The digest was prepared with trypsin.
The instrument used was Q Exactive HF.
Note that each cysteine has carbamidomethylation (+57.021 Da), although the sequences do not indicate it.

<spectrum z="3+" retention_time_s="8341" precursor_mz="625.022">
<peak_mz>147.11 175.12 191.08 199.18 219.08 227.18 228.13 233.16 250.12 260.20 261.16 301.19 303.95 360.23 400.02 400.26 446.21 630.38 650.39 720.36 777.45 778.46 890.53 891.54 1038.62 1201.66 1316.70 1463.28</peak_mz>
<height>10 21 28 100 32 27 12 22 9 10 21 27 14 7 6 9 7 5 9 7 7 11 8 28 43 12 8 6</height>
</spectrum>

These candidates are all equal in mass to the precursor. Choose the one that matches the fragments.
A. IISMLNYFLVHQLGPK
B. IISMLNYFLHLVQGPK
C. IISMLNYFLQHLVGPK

Which one? C, IISMLNYFLQHLVGPK. The matched b and y ions number 7 for A, 7 for B and 9 for C.

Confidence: very high, 99%
Assignments: y1 (147.11), y3 (301.19), y4 (400.26), y6 (650.39), y7 (778.46), y8 (891.54), y9 (1038.62), y10 (1201.66), b2 (227.18), a2 (199.18), int(SM-CO) (191.08), int(SM) (219.08), int(LN) (228.13), int(FL-CO) (233.16), int(FL) (261.16), int(SMLN) (446.21)